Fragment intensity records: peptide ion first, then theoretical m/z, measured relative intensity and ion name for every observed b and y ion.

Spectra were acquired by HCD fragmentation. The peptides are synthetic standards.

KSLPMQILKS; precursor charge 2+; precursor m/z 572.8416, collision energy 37
<pre>
106.0499 4.8 [y1]
216.1343 33.3 [b2]
234.1448 100.0 [y2]
329.2183 42.9 [b3]
343.1887 14.3 [b6^2+]
347.2289 23.8 [y3]
408.7360 9.5 [y7^2+]
426.2711 14.3 [b4]
460.3130 14.3 [y4]
557.3116 33.3 [b5]
588.3715 9.5 [y5]
685.3702 66.7 [b6]
719.4120 9.5 [y6]
798.4542 57.2 [b7]
816.4648 76.2 [y7]
911.5383 19.1 [b8]
929.5488 19.1 [y8]
1016.5809 19.1 [y9]
</pre>

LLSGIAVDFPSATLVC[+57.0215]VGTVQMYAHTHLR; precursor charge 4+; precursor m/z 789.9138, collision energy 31
<pre>
175.1190 21.4 [y1]
227.1754 44.9 [b2]
288.2030 10.2 [y2]
314.2074 13.3 [b3]
371.2289 24.5 [b4]
425.2619 24.5 [y3]
484.3130 20.4 [b5]
514.7584 5.1 [y8^2+]
526.3096 28.6 [y4]
555.3501 15.3 [b6]
578.7877 15.3 [y9^2+]
591.2959 8.2 [y15^3+]
628.3218 27.5 [y10^2+]
654.4185 17.3 [b7]
663.3685 39.8 [y5]
678.8457 11.2 [y11^2+]
707.3564 81.6 [y12^2+]
734.4056 36.7 [y6]
747.7137 10.2 [y20^3+]
756.8906 50.0 [y13^2+]
769.4454 20.4 [b8]
836.9059 100.0 [y14^2+]
886.4402 91.8 [y15^2+]
897.4689 46.9 [y7]
916.5139 24.5 [b9]
942.9822 21.4 [y16^2+]
993.5060 20.4 [y17^2+]
1028.5094 46.9 [y8]
1029.0245 15.3 [y18^2+]
1072.5406 25.5 [y19^2+]
1121.0670 44.9 [y20^2+]
1156.5680 52.1 [y9]
1171.6357 7.1 [b12]
1194.6012 10.2 [y21^2+]
1252.1146 7.1 [y22^2+]
1255.6365 29.6 [y10]
1272.6835 11.2 [b13]
1356.6841 10.2 [y11]
1413.7056 40.8 [y12]
1512.7740 8.2 [y13]
1672.8047 7.1 [y14]
1800.9564 5.1 [b18]
</pre>

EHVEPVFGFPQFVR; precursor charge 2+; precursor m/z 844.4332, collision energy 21
<pre>
175.1190 8.0 [y1]
267.1088 50.0 [b2]
274.1874 2.0 [y2]
366.1772 48.0 [b3]
421.2558 2.0 [y3]
495.2198 87.0 [b4]
592.2725 2.0 [b5]
597.3269 5.0 [y10^2+]
646.3671 24.0 [y5]
661.8482 2.0 [y11^2+]
691.3409 10.0 [b6]
711.3824 3.0 [y12^2+]
779.9119 11.0 [y13^2+]
793.4355 6.0 [y6]
838.4094 14.0 [b7]
850.4570 24.0 [y7]
895.4308 3.0 [b8]
997.5254 18.0 [y8]
1042.4993 12.0 [b9]
1096.5939 3.0 [y9]
1193.6466 100.0 [y10]
1322.6892 37.0 [y11]
1421.7576 26.0 [y12]
1513.7474 3.0 [b13]
</pre>

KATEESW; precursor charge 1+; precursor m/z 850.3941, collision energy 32
<pre>
200.1394 37.0 [b2]
205.0972 35.0 [y1]
292.1292 73.0 [y2]
301.1870 53.0 [b3]
430.2296 67.0 [b4]
559.2722 83.0 [b5]
646.3043 100.0 [b6]
</pre>